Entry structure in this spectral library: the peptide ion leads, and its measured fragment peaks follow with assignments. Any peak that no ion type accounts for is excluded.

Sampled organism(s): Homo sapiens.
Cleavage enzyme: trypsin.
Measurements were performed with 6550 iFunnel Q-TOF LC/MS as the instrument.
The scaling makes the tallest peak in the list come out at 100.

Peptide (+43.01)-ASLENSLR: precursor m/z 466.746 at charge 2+
115.050	70	b1
175.116	17	y1
202.081	24	b2
287.168	21	a3
297.152	21	b3-18
409.722	16	y7^2
444.205	15	b4
472.249	15	y4-17
489.276	62	y4
618.320	100	y5
731.401	47	y6
818.431	71	y7
Match probability: 85%